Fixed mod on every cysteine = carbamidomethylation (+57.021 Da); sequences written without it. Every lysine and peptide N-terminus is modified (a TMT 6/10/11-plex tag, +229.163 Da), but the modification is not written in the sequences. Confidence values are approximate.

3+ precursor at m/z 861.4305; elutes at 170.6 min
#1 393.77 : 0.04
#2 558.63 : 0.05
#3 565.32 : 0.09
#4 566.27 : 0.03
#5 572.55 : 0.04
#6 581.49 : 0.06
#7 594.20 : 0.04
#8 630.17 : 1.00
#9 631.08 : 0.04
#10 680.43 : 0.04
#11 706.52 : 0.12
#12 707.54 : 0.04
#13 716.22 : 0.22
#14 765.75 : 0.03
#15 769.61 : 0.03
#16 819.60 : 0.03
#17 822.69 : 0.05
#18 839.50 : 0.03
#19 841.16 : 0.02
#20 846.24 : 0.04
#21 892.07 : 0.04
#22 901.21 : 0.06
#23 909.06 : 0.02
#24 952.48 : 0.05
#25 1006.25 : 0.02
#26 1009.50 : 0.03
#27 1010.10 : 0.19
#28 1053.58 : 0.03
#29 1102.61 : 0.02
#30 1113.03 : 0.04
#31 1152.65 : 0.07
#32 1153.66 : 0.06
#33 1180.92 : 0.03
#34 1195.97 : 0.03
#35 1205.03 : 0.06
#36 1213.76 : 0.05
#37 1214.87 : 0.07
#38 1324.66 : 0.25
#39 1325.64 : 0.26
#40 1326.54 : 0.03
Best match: ESAIRPFIN(+0.98)GDVIMEDFNER
Assignment confidence: very likely
Modified residues: deamidation on N9
Formula: C110[13C]4H177N28[15N]O37S
Monoisotopic mass: 2581.2685 Da
Error: +0.4 ppm
Explained intensity: 63%
Cleavages seen: 7 of 19
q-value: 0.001
Neutral mass: 2581.270 Da
Peak identities: {"393.77": "b5^2+", "565.32": "y4", "566.27": "y4 iso1", "572.55": "b8^2+", "630.17": "b9^2+", "680.43": "y5", "716.22": "b11^2+", "769.61": "b5-NH3", "1009.50": "b16^2+", "1053.58": "y8", "1152.65": "y9", "1153.66": "y9 iso1", "1324.66": "y11", "1325.64": "y11 iso1"}

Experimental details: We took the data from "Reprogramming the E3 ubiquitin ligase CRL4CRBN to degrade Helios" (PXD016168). Material from Homo sapiens was analysed. Recorded for this sample: run type: fraction series; strain: Jurkat; material: cells; health: T-cell acute lymphoblastic leukemia cell line; time: 4 hours; tmt channels: vehicle (DMSO) x3, ALV1 1 µM, ALV2 1 µM; fraction: 17. Proteins were proteolysed with trypsin. Instrument: Orbitrap Fusion Lumos, CID. MS2 resolution: low (0.5 m/z tolerance).